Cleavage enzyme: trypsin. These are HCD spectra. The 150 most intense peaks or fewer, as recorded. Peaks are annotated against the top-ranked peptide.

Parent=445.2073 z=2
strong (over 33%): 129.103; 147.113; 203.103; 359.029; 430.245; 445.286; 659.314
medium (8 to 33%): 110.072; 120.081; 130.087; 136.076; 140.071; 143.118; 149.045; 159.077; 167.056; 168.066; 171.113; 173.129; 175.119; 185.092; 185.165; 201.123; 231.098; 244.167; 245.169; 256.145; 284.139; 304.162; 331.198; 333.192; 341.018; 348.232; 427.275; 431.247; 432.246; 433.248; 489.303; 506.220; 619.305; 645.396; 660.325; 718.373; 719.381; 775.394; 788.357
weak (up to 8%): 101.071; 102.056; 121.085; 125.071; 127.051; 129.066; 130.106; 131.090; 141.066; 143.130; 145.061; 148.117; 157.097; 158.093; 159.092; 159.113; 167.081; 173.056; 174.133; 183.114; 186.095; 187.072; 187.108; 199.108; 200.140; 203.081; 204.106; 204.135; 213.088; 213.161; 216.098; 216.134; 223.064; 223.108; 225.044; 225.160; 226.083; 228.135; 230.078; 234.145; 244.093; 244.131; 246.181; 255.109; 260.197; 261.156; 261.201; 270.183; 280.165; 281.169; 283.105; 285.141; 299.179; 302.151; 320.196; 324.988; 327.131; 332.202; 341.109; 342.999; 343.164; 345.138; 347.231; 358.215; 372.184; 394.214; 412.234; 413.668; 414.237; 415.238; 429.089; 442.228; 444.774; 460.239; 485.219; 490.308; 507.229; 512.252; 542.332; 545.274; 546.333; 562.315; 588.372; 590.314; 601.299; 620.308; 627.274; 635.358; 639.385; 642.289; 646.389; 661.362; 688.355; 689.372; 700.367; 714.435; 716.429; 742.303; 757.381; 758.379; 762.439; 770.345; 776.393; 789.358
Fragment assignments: Imm-E = 102.056 | y1-H2O = 129.103 | y1-NH3 = 130.087 | y1-H2O iso1 = 130.106 | y1-NH3 iso1 = 131.090 | y1 = 147.113 | y1 iso1 = 148.117 | Imm-W = 159.092 | a2 = 203.103 | a2 iso1 = 204.106 | b2-H2O = 213.088 | b2 = 231.098 | b3-H2O = 327.131 | y2 = 333.192 | b3 = 345.138 | y3-H2O = 412.234 | y3 = 430.245 | y3 iso1 = 431.247 | y4 = 545.274 | y5-NH3 = 642.289 | y5 = 659.314 | y6-H2O = 770.345 | y6 = 788.357 | y6 iso1 = 789.358
Peptide candidates:
#1 TENDPWK | very strong, 99%
Modifications: none | Calculated monoisotopic mass: 888.3977 Da | Precursor mass error: +2.6 ppm
Likely interfering peptide: GDAGVSGVVK/2 at m/z 444.74, with b2 = 173.056 | b3 = 244.093 | y2 = 246.181 | y5 = 489.303 | y6 = 588.372 | y7 = 645.396 | y8 = 716.429